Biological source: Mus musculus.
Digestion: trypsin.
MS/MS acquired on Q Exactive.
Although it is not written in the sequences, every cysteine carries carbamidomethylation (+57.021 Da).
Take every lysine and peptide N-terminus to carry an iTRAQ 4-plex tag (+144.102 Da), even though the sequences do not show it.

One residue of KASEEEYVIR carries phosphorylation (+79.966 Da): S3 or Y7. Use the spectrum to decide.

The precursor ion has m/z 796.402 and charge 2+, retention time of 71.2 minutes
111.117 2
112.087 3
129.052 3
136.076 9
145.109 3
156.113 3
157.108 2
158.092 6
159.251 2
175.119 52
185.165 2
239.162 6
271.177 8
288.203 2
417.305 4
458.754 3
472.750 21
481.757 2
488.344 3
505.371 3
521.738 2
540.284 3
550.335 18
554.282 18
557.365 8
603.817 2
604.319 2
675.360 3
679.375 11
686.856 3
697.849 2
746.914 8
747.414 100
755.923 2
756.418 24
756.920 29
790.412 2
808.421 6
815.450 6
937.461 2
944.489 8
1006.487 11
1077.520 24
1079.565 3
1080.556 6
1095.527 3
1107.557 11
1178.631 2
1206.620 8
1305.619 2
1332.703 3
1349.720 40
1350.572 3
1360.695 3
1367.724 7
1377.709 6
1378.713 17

The observation of y4 at 550.335, y5 at 679.375 and y6 at 808.421 is consistent with S3 and inconsistent with Y7. The position is S3, as in KAS[+79.9663]EEEYVIR.

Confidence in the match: almost certain
Fragment matches: immonium R-17 at 112.087, immonium Y at 136.076, whole tag at 145.109, y1-18 at 157.108, y1-17 at 158.092, y1 at 175.119, y2-17 at 271.177, y2 at 288.203, b1 at 417.305, b6-98^2 at 472.750, b2 at 488.344, b6^2 at 521.738, y4 at 550.335, b7-98^2 at 554.282, b3-98 at 557.365, b8-98^2 at 603.817, b8-98^2 iso1 at 604.319, y5 at 679.375, precursor-98^2 at 747.414, y6-18 at 790.412, y6 at 808.421, b5-98 at 815.450, y7 at 937.461, b6-98 at 944.489, y8-98 at 1006.487, y9-98 at 1077.520, b7-98 at 1107.557, b8-98 at 1206.620